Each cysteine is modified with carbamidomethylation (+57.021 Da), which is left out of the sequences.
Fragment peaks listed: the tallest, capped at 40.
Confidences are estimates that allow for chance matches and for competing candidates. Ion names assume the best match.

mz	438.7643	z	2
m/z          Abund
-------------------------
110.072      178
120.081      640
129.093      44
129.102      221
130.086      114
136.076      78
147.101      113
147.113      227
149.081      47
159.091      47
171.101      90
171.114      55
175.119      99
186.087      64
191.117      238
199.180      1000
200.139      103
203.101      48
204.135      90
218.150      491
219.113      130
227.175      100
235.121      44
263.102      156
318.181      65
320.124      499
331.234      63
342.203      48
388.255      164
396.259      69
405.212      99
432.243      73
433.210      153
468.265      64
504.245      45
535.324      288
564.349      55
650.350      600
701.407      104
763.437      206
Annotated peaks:
y1 147.113
y2 218.150
y3 331.234
y4 388.255
y5 535.324
y6 650.350
y7 763.437
b2 227.175
b3 342.203
y1-H2O 129.102
y1-NH3 130.086
y2-H2O 200.139
a2 199.180
GL internal 171.114
DF internal 263.102
FGL internal 318.181
DFG internal 320.124
IDFG internal 433.210
F immonium 120.081
Best match: IIDFGLAK, probability 99%
PTMs: none
Calculated mass: 875.5117 Da
Share of listed intensity explained: 74%
Neutral mass: 875.514 Da

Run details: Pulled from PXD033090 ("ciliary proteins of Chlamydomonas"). The material is from Chlamydomonas reinhardtii. Sample conditions: strain: 21gr (CC-1690, mt+); genotype: wild type; material: cilia. Digestion enzyme: trypsin. Fragment spectra were generated by HCD and measured on Q Exactive HF.